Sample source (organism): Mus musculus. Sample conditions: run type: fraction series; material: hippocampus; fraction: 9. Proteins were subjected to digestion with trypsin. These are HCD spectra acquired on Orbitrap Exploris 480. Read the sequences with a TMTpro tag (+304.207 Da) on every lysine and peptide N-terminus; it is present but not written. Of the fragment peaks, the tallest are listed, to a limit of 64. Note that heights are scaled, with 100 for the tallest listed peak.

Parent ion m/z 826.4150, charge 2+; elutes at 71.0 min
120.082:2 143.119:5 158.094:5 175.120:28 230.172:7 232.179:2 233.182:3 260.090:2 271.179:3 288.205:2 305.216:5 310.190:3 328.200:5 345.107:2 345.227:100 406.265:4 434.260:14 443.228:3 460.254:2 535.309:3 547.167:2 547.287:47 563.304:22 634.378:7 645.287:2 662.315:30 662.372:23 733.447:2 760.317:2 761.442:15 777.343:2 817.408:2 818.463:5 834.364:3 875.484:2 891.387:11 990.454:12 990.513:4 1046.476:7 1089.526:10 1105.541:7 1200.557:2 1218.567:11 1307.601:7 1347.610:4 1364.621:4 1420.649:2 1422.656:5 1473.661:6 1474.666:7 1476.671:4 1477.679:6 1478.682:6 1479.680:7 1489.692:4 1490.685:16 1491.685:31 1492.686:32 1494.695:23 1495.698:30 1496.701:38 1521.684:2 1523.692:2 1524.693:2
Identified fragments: 175.120 (y_1); 288.205 (y_2); 345.227 (y_3); 460.254 (y_4); 547.287 (y_5); 662.315 (y_6); 777.343 (y_7); 834.364 (y_8); 891.387 (y_9); 990.454 (y_10); 1089.526 (y_11); 1218.567 (y_12); 434.260 (b_1); 563.304 (b_2); 662.372 (b_3); 761.442 (b_4); 818.463 (b_5); 875.484 (b_6); 990.513 (b_7); 1105.541 (b_8); 1307.601 (b_10); 1364.621 (b_11); 158.094 (y_1-NH3); 271.179 (y_2-NH3); 328.200 (y_3-NH3); 443.228 (y_4-NH3); 645.287 (y_6-NH3); 760.317 (y_7-NH3); 1200.557 (y_12-H2O); 406.265 (a_1); 535.309 (a_2); 634.378 (a_3); 733.447 (a_4); 817.408 (prec-H2O++); 260.090 (internal SDG); 345.107 (internal GGDD); 305.216 (whole tag)
Potential peptides:
1. EEVVGGDDSDGLR (0.99)
Modified residues: only the fixed ones | Chemical formula: C61[13C]7H111N17[15N]2O28 | Calculated mass: 1650.8021 Da | Explained intensity: 62% | Backbone bonds with an ion: 12 of 12 | Protein match: Transcriptional repressor protein YY1 (Yy1, Q00899) | Protein's organism: Mus musculus | Measured neutral mass: 1650.815 Da